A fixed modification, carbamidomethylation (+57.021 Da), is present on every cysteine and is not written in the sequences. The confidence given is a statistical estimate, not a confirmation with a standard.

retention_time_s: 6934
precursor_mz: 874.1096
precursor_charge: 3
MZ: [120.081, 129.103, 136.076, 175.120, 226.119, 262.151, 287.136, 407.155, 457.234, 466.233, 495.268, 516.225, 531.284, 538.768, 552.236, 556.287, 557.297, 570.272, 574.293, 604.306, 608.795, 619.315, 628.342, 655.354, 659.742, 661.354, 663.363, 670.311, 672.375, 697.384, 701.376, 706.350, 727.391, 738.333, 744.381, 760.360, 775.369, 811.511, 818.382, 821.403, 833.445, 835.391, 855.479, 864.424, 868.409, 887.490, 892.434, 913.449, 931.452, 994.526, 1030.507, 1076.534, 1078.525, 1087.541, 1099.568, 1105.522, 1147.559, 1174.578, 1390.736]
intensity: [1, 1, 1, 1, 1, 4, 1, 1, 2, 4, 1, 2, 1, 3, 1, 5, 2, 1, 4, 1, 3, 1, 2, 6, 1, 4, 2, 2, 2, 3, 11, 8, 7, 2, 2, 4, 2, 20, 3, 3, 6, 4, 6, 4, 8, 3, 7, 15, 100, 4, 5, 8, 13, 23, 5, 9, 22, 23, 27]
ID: SVPPHIQQPDYALSGVPQSELDSR
Posterior probability: 90%
Alternatives: none
Mods: none
Monoisotopic mass: 2619.2929 Da
Matched intensity: 50%
Backbone bonds with an ion: 10 of 23
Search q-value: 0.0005
Residues the ladder does not order: S1-Q8, P9-D10, Y11-L13, P17-Q18, E20-D22
Marked peaks:
ion	m/z
y1	175.120
y2	262.151
y5	619.315
y6	706.350
y8	931.452
y8++	466.233
y9	1030.507
y10	1087.541
y11	1174.578
b8	887.490
b10	1099.568
y8-H2O	913.449
y8-H2O++	457.234
internal QP	226.119
internal PQSELD	670.311
internal PPHIQQ	701.376
immonium Y	136.076

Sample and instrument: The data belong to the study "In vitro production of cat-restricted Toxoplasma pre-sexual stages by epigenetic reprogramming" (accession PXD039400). Species listed for the study: Homo sapiens and Toxoplasma gondii RH. Sample conditions: strain: RH AP2XII-1 mAID / AP2XI-2 mAID; material: infected human foreskin fibroblast cells; genotype: AP2XII-1 and AP2XI-2 conditional double knockdown (auxin-inducible degron); treatment: indole-3-acetic acid (AP2 depletion); time: 48 h; medium: DMEM with 10% fetal bovine serum. The digestion used trypsin. Instrument = Q Exactive HF.